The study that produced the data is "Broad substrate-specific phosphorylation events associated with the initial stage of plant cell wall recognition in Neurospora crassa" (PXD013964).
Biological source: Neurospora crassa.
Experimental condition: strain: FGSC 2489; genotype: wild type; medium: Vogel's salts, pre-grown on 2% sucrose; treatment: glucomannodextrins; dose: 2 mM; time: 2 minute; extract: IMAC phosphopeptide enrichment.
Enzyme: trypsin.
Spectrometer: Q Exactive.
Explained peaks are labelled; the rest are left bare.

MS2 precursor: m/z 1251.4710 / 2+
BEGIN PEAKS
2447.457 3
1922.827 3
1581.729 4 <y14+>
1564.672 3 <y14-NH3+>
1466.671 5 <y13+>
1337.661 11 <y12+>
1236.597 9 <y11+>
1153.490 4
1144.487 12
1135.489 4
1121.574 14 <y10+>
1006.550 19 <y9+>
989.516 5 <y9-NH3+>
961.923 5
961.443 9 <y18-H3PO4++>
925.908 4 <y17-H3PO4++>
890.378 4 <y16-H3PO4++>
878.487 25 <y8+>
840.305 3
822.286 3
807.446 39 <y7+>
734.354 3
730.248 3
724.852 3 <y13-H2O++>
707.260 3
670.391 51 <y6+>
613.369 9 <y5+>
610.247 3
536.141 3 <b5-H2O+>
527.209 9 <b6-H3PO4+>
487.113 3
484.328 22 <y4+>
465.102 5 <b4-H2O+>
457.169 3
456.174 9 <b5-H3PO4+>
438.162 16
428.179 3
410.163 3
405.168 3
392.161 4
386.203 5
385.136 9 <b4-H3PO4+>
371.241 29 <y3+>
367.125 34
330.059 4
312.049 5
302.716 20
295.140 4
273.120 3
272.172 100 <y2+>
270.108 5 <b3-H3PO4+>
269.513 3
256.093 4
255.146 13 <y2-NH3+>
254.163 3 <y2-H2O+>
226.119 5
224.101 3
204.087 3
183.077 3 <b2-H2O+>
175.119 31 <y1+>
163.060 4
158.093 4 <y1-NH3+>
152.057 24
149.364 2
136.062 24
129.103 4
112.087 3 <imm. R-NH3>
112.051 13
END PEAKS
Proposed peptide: EAS(ph)DAAT(ph)DDETDDQAHGELVPR
Posterior probability: 0.99
Runners-up: n/a
Mods: phosphorylation on S3 and phosphorylation on T7
Molecular formula: C93H146N28O49P2
Theoretical neutral mass: 2500.9269 Da
Cleavages seen: 14 of 21
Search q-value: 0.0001
Protein: Sorting nexin-41 (vsp-6, Q7SB54)
Precursor neutral mass: 2500.927 Da
Order taken from the database: E1-D8